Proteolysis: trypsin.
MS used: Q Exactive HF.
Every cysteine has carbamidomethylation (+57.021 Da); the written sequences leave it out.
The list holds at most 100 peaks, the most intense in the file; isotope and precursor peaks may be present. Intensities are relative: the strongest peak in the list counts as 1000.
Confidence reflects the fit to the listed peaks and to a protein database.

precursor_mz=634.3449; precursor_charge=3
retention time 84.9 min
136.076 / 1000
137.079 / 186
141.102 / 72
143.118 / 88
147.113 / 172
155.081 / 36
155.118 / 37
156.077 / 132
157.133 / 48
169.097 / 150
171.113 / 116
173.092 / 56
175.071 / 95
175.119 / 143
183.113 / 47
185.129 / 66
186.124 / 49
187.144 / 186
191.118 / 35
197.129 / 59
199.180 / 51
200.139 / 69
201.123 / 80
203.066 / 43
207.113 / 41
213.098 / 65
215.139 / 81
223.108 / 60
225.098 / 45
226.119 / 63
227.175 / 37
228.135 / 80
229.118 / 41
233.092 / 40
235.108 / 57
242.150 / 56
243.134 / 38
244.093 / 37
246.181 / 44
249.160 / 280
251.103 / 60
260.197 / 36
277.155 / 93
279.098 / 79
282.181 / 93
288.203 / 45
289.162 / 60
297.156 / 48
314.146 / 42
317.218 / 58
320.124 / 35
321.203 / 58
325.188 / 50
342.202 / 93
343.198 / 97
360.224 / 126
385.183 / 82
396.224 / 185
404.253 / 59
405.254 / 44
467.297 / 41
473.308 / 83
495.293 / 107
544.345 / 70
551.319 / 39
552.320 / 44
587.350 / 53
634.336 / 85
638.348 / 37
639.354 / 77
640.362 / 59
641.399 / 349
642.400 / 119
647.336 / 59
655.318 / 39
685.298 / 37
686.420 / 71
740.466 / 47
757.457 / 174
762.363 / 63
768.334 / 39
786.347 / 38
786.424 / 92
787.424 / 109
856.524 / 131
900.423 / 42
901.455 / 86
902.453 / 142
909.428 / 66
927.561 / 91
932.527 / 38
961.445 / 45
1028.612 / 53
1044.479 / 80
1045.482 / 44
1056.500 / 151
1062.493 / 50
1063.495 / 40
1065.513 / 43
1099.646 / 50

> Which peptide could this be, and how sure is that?
#1 LYLTSHMDTVVPAINVK (very strong)

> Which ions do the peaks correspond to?
136.08 is imm(Y); 641.40 is y6; 249.16 is a2; 137.08 is imm(Y) M+1; 396.22 is PAIN internal; 147.11 is y1; 360.22 is y3; 642.40 is y6 M+1; 495.29 is PAINV internal; 343.20 is y3-17; 282.18 is PAI internal; 277.16 is b2; 473.31 is y4; 1044.48 is b9-18; 544.35 is y5; 321.20 is y6^2; 1062.49 is b9; 740.47 is y7; 961.45 is b8; 1045.48 is b9-18 M+1; 246.18 is y2; 1063.50 is b9 M+1
Probably co-isolated: DSYDFSFSGLK/2 at m/z 633.29, with 203.07 is b2; 260.20 is y2; 317.22 is y3; 404.25 is y4; 551.32 is y5; 638.35 is y6